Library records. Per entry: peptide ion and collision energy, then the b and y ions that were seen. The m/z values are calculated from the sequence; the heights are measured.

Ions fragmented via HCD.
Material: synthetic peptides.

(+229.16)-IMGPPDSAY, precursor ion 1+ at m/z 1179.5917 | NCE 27
peak 343.254 / 320 b1, peak 474.295 / 540 b2, peak 531.316 / 490 b3, peak 552.230 / 40 y5, peak 628.369 / 120 b4
peak 649.283 / 750 y6, peak 706.304 / 160 y7, peak 837.345 / 210 y8, peak 840.449 / 1000 b6, peak 927.481 / 280 b7
peak 998.518 / 410 b8

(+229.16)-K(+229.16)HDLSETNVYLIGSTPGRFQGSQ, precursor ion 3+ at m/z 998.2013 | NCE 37
peak 147.076 / 110 y1, peak 362.747 / 20 b2++, peak 420.261 / 330 b3++, peak 476.803 / 60 b4++, peak 520.319 / 60 b5++
peak 584.840 / 170 b6++, peak 587.428 / 70 b1, peak 635.364 / 140 b7++, peak 692.385 / 1000 b8++, peak 741.919 / 540 b9++
peak 779.379 / 10 y7, peak 823.451 / 240 b10++, peak 839.514 / 60 b3, peak 876.432 / 160 y8, peak 879.993 / 50 b11++
peak 977.480 / 20 y9, peak 1064.512 / 60 y10, peak 1121.533 / 290 y11, peak 1168.673 / 20 b6, peak 1234.617 / 140 y12
peak 1347.702 / 70 y13, peak 1383.763 / 20 b8, peak 1482.832 / 10 b9, peak 1510.765 / 50 y14

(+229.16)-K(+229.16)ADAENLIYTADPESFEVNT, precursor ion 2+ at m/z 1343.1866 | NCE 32
peak 234.108 / 40 y2, peak 333.177 / 20 y3, peak 462.219 / 20 y4, peak 587.428 / 80 b1, peak 609.288 / 20 y5
peak 658.465 / 40 b2, peak 773.492 / 260 b3, peak 789.451 / 170 b10++, peak 824.969 / 60 b11++, peak 844.529 / 40 b4
peak 882.483 / 1000 b12++, peak 922.415 / 200 y8, peak 931.009 / 20 b13++, peak 973.572 / 100 b5, peak 995.530 / 90 b14++
peak 1037.442 / 20 y9, peak 1039.046 / 70 b15++, peak 1087.615 / 120 b6, peak 1112.581 / 30 b16++, peak 1177.102 / 190 b17++
peak 1200.699 / 270 b7, peak 1226.636 / 70 b18++, peak 1283.657 / 20 b19++, peak 1313.783 / 420 b8, peak 1372.590 / 10 y12
peak 1476.846 / 150 b9, peak 1577.894 / 50 b10, peak 1648.931 / 40 b11, peak 1763.958 / 150 b12

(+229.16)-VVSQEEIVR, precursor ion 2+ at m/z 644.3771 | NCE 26
peak 175.119 / 830 y1, peak 274.187 / 40 y2, peak 329.239 / 720 b1, peak 387.271 / 450 y3, peak 428.307 / 440 b2
peak 515.339 / 110 b3, peak 516.314 / 450 y4, peak 772.440 / 480 b5, peak 773.415 / 150 y6, peak 860.447 / 510 y7
peak 901.483 / 910 b6, peak 959.516 / 1000 y8, peak 1014.567 / 610 b7, peak 1113.635 / 620 b8

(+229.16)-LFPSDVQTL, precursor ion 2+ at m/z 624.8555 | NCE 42
peak 132.102 / 130 y1, peak 233.150 / 150 y2, peak 343.254 / 480 b1, peak 361.208 / 20 y3, peak 490.323 / 660 b2
peak 587.375 / 20 b3, peak 674.407 / 60 b4, peak 789.434 / 1000 b5, peak 888.503 / 70 b6, peak 1016.561 / 10 b7

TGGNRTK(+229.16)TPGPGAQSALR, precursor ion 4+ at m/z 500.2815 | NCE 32
peak 159.076 / 82 b2, peak 175.119 / 194 y1, peak 287.669 / 31 y5++, peak 288.203 / 122 y2, peak 349.203 / 51 b8+++
peak 359.240 / 235 y3, peak 400.225 / 214 y8++, peak 400.561 / 122 b10+++, peak 432.912 / 41 b11+++, peak 446.272 / 1000 y4
peak 451.919 / 163 b12+++, peak 472.777 / 122 b7++, peak 475.598 / 92 b13+++, peak 477.262 / 51 y10++, peak 523.301 / 398 b8++
peak 574.331 / 490 y5, peak 600.338 / 929 b10++, peak 608.669 / 122 b17+++, peak 614.017 / 41 y16+++, peak 633.024 / 51 y17+++
peak 645.368 / 153 y6, peak 648.865 / 31 b11++, peak 677.375 / 418 b12++, peak 702.389 / 337 y7, peak 712.894 / 265 b13++
peak 799.442 / 31 y8, peak 856.464 / 41 y9